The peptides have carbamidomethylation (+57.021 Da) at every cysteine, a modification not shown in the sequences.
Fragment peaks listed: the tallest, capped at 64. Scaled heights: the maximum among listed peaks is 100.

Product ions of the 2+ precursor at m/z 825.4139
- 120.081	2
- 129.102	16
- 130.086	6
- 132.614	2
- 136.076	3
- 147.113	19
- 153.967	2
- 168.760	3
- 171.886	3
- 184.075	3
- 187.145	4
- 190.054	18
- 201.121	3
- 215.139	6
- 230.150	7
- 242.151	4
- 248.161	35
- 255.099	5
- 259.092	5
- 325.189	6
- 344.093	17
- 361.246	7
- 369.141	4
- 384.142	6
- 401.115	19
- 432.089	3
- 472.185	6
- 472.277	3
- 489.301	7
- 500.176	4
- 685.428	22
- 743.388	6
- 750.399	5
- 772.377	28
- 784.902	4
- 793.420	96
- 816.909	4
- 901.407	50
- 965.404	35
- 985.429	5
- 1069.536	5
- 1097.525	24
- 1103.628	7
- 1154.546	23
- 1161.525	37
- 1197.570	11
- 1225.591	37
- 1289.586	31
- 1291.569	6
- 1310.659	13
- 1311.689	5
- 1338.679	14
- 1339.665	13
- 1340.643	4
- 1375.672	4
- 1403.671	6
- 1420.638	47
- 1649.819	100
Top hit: (ac)-M(ox)EEVFRDPVQLTK (prob. 99%)
Monoisotopic mass: 1648.8131 Da
Precursor error: +0.1 ppm
Intensity explained: 68%
Bond coverage: 7 of 12
Protein match: peptidylprolyl isomerase (LOC113509019, A0A7E5X637)
Order taken from the database: E2-V4, F5-D7, P8-V9
Peak identities:
immonium F	120.081
y1-18	129.102
y1-17	130.086
y1	147.113
b1	190.054
y2-18	230.150
y2	248.161
b2-64	255.099
internal-PVQ	325.189
y3	361.246
b3-64	384.142
y4-17	472.277
y4	489.301
y6	685.428
p-64^2+	793.420
p-17^2+	816.909
b7-64	901.407
b7	965.404
b9-64	1097.525
y9	1103.628
b9	1161.525
b10-64	1225.591
b10	1289.586
b11-64	1338.679
p	1649.819

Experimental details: Species listed for the study: Spodoptera frugiperda and Trichoplusia ni. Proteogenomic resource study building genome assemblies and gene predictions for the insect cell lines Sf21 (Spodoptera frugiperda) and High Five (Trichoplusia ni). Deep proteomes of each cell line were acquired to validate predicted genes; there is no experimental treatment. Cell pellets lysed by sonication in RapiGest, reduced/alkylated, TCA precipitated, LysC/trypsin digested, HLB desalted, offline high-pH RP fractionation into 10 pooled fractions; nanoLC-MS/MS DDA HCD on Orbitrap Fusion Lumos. The sample: strain: High Five; material: cells; extract: tryptic peptides, high pH reversed-phase prefractionated; method: MaxQuant Andromeda peak list, HCD FTMS. The proteins were cleaved with trypsin. Fragment m/z values are singly charged equivalents where a charge could be assigned, and as recorded otherwise.